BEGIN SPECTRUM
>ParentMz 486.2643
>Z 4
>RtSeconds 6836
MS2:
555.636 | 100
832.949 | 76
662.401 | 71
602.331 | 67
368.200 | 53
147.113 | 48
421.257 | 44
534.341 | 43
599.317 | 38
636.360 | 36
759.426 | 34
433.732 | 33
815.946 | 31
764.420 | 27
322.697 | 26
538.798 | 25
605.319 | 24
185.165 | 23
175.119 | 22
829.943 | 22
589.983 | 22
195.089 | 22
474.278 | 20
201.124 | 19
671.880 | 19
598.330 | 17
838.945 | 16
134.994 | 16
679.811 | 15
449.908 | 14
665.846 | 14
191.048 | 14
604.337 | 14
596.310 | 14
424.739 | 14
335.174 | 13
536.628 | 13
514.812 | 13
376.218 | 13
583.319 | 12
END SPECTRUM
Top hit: HGVGRIDIVEN[+0.9840]RFIGMK 98%
Modifications: deamidation on N11
Theoretical neutral mass: 1941.0255 Da
Protein: Argininosuccinate synthase (Ass1, P16460)
Precursor neutral mass: 1941.028 Da
Assignments: y(1) = 147.113, y(3) = 335.174, y(6)++ = 376.218, y(7)++ = 433.732, y(10)++ = 604.337, y(15)+++ = 583.319, y(16)+++ = 602.331, b(2) = 195.089, b(7)++ = 368.200, b(8)++ = 424.739, b(9)++ = 474.278, b(10)++ = 538.798, b(11)++ = 596.310, b(12)+++ = 449.908, b(14)+++ = 536.628, b(15)++ = 832.949, b(15)+++ = 555.636, b(16)+++ = 599.317, y(14)-H2O++ = 815.946, b(12)-NH3++ = 665.846

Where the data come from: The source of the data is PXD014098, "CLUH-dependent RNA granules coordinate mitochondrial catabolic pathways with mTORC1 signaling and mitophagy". Sample origin: Mus musculus. Conditions of this sample: material: primary hepatocytes; genotype: liver-specific Cluh knockout. Protease for the digest: trypsin. Instrument and fragmentation method: Q Exactive, HCD.